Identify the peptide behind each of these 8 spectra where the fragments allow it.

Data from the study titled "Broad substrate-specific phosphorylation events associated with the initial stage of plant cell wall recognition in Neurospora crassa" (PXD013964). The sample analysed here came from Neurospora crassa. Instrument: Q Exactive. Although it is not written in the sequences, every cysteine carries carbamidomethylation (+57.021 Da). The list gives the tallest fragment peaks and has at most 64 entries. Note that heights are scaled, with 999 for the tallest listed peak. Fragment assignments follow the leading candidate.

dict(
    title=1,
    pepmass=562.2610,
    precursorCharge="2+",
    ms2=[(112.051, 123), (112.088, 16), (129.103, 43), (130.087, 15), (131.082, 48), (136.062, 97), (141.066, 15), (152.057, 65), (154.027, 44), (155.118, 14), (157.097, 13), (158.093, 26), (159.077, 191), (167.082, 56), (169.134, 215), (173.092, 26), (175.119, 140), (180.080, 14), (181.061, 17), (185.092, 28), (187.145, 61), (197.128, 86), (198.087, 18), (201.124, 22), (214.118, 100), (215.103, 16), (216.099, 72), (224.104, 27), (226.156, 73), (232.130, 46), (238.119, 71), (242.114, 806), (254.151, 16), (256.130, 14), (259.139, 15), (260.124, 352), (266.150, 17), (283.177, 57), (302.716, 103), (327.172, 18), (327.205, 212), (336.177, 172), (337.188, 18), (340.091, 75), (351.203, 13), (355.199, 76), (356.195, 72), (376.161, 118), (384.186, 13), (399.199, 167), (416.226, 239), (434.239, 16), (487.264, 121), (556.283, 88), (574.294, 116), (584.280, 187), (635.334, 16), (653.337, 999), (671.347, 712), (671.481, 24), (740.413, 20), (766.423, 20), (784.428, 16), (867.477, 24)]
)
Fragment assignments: 653.337 y7-H2O | 242.114 b3-H3PO4 | 671.347 y7 | 416.226 y4 | 159.077 b2 | 336.177 y7 2+ | 399.199 y4-NH3 | 175.119 y1 | 487.264 y5 | 574.294 y6 | 556.283 y6-H2O | 355.199 b4-H3PO4 | 340.091 b3 | 238.119 internal PSA-H2O | 167.082 internal PS-H2O | 131.082 a2 | 185.092 internal PS | 158.093 y1-NH3 | 867.477 y9-H3PO4 | 766.423 y8-H2O | 327.172 y7-H2O 2+ | 112.088 immonium R-NH3 | 434.239 y9-H3PO4 2+ | 784.428 y8 | 141.066 b2-H2O | 256.130 internal PSA | 157.097 internal PS-CO
Possible identities:
#1 TGT[Phospho]LPSAPGSR [strong]

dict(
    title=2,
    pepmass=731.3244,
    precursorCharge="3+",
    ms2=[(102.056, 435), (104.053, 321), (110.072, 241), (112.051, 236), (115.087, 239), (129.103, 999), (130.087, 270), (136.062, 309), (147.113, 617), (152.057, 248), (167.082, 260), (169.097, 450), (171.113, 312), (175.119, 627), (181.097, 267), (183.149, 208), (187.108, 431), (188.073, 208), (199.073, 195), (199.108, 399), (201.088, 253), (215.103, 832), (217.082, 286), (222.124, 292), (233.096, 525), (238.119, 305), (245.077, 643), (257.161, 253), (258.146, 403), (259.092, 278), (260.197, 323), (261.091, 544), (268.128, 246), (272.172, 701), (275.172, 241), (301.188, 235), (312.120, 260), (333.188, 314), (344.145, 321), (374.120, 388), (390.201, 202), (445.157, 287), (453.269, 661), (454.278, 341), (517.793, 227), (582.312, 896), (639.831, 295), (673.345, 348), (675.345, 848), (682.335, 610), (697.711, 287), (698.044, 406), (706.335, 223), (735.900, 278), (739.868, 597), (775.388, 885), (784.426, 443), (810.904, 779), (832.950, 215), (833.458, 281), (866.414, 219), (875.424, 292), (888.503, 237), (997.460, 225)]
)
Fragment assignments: none made
Possible identities: unknown

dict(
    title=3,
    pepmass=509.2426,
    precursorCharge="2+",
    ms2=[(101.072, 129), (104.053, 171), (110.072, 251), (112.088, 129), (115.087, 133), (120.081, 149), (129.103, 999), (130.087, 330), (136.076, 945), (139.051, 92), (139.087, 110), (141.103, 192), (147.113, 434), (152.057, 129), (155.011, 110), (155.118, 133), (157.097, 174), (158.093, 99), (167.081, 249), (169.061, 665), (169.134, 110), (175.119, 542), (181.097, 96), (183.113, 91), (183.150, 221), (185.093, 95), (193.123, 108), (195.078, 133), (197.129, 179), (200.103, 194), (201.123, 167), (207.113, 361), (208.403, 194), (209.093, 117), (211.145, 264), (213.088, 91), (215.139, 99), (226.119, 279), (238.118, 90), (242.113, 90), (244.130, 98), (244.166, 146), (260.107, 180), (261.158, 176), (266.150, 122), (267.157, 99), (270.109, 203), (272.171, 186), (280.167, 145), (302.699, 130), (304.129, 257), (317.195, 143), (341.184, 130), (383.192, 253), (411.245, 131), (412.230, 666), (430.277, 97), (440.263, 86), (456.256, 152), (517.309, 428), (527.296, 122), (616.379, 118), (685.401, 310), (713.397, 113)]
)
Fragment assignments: 136.076 immonium Y | 175.119 y1 | 517.309 y5 | 207.113 a2 | 685.401 y7-H3PO4 | 304.129 b3-H3PO4 | 383.192 y7-H2O 2+ | 317.195 y3 | 112.088 immonium R-NH3 | 616.379 y6 | 158.093 y1-NH3 | 430.277 y4
Possible identities:
#1 AYS[Phospho]VSLAAR [very strong]

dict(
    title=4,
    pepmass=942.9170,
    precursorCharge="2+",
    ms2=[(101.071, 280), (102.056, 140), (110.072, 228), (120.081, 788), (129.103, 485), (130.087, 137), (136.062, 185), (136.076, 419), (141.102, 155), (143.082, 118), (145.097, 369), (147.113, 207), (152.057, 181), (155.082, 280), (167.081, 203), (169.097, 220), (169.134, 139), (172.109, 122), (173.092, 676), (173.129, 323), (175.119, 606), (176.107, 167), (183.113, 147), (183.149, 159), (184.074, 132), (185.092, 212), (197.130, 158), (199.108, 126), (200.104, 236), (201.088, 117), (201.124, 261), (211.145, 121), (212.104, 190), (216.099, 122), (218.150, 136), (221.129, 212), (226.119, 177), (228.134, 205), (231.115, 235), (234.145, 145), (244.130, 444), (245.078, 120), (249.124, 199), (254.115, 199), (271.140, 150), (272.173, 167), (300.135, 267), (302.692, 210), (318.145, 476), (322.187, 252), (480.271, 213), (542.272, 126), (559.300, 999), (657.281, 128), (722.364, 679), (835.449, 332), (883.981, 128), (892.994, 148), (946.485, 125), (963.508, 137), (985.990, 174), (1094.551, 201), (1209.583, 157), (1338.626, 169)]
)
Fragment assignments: 559.300 y5-H3PO4 | 120.081 immonium F | 722.364 y6-H3PO4 | 175.119 y1 | 318.145 b3-H2O | 136.076 immonium Y | 835.449 y7-H3PO4 | 101.071 immonium Q | 322.187 y2 | 231.115 b2-H2O | 221.129 a2 | 1094.551 y9-H3PO4 | 249.124 b2 | 1338.626 y11-H3PO4 | 1209.583 y10-H3PO4 | 102.056 immonium E | 963.508 y8-H3PO4 | 657.281 y5
Possible identities:
#1 FTSIEDMQIYPAS[Phospho]FR [very strong]

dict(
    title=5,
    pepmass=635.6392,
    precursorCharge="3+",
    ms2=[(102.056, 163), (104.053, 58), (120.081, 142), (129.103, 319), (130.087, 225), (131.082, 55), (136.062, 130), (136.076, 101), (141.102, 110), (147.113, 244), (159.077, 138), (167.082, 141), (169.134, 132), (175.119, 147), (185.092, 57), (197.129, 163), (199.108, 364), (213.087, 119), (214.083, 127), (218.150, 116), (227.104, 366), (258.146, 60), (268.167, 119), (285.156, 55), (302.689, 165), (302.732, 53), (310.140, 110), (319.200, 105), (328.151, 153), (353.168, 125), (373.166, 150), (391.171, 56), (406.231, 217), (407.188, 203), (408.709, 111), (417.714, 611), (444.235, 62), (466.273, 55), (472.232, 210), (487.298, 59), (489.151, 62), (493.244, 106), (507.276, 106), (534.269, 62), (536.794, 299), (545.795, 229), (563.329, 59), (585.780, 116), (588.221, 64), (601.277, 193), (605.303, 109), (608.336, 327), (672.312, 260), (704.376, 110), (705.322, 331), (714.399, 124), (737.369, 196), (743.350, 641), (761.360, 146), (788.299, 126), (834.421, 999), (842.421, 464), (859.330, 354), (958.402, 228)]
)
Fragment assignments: 834.421 y8 | 417.714 y8 2+ | 859.330 b8 | 129.103 y1-H2O | 147.113 y1 | 958.402 b9 | 130.087 y1-NH3 | 406.231 y4 | 737.369 y7 | 102.056 immonium E | 328.151 internal PET | 761.360 b8-H3PO4 | 788.299 b7 | 218.150 y2 | 408.709 y8-H2O 2+ | 310.140 internal PET-H2O | 605.303 internal PHVEAA | 507.276 y5 | 319.200 y3 | 588.221 b5 | 489.151 b4 | 534.269 internal PHVEA | 391.171 b4-H3PO4
Possible identities:
#1 SS[Phospho]PHVEAAVIPETTSTAK [moderate]
#2 S[Phospho]SPHVEAAVIPETTSTAK [very weak]
The site of the modification is ambiguous.

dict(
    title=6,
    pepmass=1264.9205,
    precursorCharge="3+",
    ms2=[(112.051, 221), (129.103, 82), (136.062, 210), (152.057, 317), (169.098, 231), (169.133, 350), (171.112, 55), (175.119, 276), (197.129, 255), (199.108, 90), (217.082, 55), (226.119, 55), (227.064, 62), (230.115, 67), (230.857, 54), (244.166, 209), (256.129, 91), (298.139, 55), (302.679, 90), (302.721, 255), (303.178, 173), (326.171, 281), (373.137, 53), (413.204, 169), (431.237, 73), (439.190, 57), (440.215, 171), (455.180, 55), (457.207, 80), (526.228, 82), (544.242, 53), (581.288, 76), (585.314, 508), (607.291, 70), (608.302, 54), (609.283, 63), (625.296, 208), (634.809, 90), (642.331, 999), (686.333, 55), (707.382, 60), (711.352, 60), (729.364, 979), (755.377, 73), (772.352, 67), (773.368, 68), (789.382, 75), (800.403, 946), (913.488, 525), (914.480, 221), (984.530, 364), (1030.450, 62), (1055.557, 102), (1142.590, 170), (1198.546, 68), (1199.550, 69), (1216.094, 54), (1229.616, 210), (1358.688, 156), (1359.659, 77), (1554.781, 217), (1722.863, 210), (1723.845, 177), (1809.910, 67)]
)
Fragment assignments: none made
Possible identities: none found

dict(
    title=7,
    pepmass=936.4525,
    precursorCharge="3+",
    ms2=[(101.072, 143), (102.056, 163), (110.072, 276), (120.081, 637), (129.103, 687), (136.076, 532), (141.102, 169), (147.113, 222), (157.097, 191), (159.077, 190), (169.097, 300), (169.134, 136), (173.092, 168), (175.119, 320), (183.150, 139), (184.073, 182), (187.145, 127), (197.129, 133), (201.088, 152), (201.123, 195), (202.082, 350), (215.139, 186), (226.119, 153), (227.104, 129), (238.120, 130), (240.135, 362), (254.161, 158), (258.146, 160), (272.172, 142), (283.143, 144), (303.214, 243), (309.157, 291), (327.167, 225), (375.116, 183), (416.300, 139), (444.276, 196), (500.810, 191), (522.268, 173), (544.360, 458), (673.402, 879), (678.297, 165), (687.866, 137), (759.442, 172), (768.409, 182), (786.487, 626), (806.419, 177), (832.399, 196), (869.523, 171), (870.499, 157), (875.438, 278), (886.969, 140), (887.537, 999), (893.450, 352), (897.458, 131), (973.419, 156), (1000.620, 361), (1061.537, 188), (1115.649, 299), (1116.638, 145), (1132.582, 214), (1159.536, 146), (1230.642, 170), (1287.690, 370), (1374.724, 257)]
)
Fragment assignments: none made
Possible identities: unknown

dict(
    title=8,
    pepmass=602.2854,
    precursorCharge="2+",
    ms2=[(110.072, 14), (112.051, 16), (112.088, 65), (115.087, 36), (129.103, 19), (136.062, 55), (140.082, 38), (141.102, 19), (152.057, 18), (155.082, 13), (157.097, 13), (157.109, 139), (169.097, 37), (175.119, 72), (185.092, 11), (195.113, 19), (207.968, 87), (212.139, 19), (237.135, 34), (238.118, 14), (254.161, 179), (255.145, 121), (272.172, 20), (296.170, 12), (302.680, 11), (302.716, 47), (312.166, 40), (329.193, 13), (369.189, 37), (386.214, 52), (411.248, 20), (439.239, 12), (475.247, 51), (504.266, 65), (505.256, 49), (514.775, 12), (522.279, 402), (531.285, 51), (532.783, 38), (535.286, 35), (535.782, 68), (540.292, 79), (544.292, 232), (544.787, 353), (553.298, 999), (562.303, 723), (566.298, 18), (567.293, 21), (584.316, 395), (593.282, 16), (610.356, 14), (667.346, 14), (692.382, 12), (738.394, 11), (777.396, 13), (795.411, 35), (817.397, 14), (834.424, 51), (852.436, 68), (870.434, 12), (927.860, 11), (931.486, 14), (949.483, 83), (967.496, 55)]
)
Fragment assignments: 553.298 parent-H3PO4 2+ | 522.279 b6-H3PO4 | 584.316 y6 | 254.161 b2 | 157.109 y1-H2O | 255.145 y2-NH3 | 949.483 y11-H3PO4 | 175.119 y1 | 852.436 y10-H3PO4 | 112.088 immonium R-NH3 | 386.214 y4 | 475.247 y11-H3PO4 2+ | 834.424 b10-H3PO4 | 312.166 y3-NH3 | 369.189 y4-NH3 | 795.411 y9-H3PO4 | 237.135 b2-NH3 | 567.293 y6-NH3 | 272.172 y2 | 411.248 a5 | 593.282 parent-H2O 2+ | 155.082 internal PG | 777.396 b9-H3PO4 | 329.193 y3 | 439.239 b5 | 738.394 y8-H3PO4
Possible identities:
#1 RPGGAT[Phospho]PTGGPR [very strong]